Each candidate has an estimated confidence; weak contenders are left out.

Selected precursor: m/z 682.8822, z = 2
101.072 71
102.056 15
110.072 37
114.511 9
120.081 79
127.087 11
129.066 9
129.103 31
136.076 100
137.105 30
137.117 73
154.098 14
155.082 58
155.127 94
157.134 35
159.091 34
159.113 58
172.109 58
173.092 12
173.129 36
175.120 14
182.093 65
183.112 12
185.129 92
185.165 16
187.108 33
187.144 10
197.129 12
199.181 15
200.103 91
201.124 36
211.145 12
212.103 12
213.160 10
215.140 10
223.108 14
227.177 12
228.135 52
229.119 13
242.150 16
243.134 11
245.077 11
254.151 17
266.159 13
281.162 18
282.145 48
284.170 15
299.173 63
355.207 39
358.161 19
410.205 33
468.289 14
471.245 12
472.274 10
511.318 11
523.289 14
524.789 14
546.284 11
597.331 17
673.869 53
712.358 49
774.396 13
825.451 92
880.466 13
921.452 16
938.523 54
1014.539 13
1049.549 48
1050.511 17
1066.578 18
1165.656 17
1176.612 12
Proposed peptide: QAVQILDELAEK[Label:13C(6)15N(2)] 99%
Molecular formula: C53[13C]6H101N13[15N]2O21; Monoisotopic mass: 1363.7438 Da; Matched intensity: 64%; Bonds covered: 10 of 11; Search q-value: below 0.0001; Protein match: Endophilin-A2 (SH3GL1, Q99961); Location: 228-239
Matched peaks: 155.127 (y1), 284.170 (y2), 355.207 (y3), 468.289 (y4), 597.331 (y5), 712.358 (y6), 825.451 (y7), 938.523 (y8), 1066.578 (y9), 1165.656 (y10), 200.103 (b2), 299.173 (b3), 137.117 (y1-H2O), 266.159 (y2-H2O), 1049.549 (y9-NH3), 524.789 (y9-H2O 2+), 182.093 (b2-H2O), 281.162 (b3-H2O), 282.145 (b3-NH3), 410.205 (b4-NH3), 523.289 (b5-NH3), 101.072 (a1), 172.109 (a2), 673.869 (prec-H2O 2+), 157.134 (int(LA-CO)), 185.129 (int(LA)), 199.181 (int(IL-CO)), 201.124 (int(LD-CO)), 215.140 (int(EL-CO)), 227.177 (int(IL)), 228.135 (int(VQ)), 229.119 (int(LD)), 242.150 (int(QI)), 243.134 (int(EL)), 245.077 (int(DE)), 358.161 (int(LDE)), 471.245 (int(ILDE)), 102.056 (immonium E)

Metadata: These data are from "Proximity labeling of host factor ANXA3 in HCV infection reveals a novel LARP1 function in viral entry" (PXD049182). Experimental condition: organism: Homo sapiens; hepatitis C virus; strain: Huh7.5; material: cell lysate streptavidin pull-down; extract: biotinylated proteins, streptavidin enrichment, in-gel trypsin digest. Digestion enzyme: trypsin. Fragmentation: HCD; instrument: Q Exactive.